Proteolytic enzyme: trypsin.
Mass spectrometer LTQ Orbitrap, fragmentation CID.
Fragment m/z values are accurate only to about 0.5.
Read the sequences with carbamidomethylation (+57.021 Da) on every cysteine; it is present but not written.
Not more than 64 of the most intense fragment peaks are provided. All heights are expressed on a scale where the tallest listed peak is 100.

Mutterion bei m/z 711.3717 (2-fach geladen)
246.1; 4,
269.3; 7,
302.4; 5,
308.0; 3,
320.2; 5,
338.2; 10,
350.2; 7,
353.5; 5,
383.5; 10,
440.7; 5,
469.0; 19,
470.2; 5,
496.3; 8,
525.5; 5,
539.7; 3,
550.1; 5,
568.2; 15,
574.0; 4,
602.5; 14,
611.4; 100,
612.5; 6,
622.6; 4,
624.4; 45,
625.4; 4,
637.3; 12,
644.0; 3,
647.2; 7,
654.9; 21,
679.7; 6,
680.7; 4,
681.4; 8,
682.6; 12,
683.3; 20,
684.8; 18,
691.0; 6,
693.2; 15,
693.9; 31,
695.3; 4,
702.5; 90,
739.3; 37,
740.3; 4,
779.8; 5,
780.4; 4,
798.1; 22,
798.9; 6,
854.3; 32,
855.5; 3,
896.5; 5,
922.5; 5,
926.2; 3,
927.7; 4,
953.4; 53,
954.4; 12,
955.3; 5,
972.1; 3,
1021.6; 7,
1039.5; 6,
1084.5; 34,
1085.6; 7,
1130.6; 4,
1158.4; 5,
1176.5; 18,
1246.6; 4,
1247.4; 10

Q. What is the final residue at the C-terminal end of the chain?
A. It is arginine (R).

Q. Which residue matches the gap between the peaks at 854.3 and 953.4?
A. The difference is 99.1, which corresponds to valine (V), residue mass 99.1.

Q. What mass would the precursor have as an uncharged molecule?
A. Subtract 1.00728 from the m/z and multiply the result by 2: 1420.729 Da.

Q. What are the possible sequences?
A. LSHMVDDKLHAR (prob. 99%)

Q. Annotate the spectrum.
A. 246.1 [y2+] | 320.2 [b3-H2O+] | 338.2 [b3+] | 469.0 [b4+] | 496.3 [y4+] | 550.1 [b5-H2O+] | 568.2 [b5+] | 602.5 [y10-H2O++] | 611.4 [y10++] | 624.4 [y5+] | 625.4 [y5+ iso1] | 654.9 [y11++] | 683.3 [b6+] | 702.5 [parent-H2O++] | 739.3 [y6+] | 740.3 [y6+ iso1] | 798.1 [b7+] | 798.9 [b7+ iso1] | 854.3 [y7+] | 855.5 [y7+ iso1] | 926.2 [b8+] | 953.4 [y8+] | 954.4 [y8+ iso1] | 1039.5 [b9+] | 1084.5 [y9+] | 1085.6 [y9+ iso1] | 1158.4 [b10-H2O+] | 1176.5 [b10+] | 1247.4 [b11+]